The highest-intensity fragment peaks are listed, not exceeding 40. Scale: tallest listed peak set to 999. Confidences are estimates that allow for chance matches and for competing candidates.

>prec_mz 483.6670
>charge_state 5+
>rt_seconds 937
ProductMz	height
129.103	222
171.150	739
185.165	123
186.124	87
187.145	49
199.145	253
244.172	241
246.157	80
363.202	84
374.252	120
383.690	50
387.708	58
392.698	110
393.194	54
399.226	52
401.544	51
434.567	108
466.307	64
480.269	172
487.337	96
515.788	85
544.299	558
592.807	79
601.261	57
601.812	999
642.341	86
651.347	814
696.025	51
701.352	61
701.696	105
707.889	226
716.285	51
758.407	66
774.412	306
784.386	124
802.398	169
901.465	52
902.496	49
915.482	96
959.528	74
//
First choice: VVIDKENTTIVDGAGKGDDIKAR - very strong, 99%
PTMs: none; Elemental formula: C102H176N30O37; Calculated mass: 2413.2813 Da; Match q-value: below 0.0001; Protein: Chaperonin GroEL (groEL, Q72AL6); Precursor neutral mass: 2413.299 Da; Residues whose order the peaks leave open: D4-T8, G15-K16, G17-D19, A22-R23
Annotation:
601.812 → y12^2+
651.347 → y13^2+
171.150 → a2
544.299 → y11^2+
774.412 → y7
199.145 → b2
244.172 → y4^2+
707.889 → y14^2+
480.269 → y9^2+
374.252 → y3
434.567 → y13^3+
701.696 → y20^3+
487.337 → y4
186.124 → internal GK
642.341 → y13-H2O^2+
515.788 → y10^2+
363.202 → y11^3+
246.157 → y2
592.807 → y12-H2O^2+
959.528 → y9
758.407 → y15^2+
387.708 → y7^2+
401.544 → y12^3+

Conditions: The study covers Nitratidesulfovibrio vulgaris str. Hildenborough and Methanococcus maripaludis S2. Sample conditions: material: whole cells; medium: CCMA medium, anaerobic, 37 °C; time: stationary phase. The digestion used trypsin. Acquisition details: instrument Orbitrap Exploris 480, fragmentation HCD.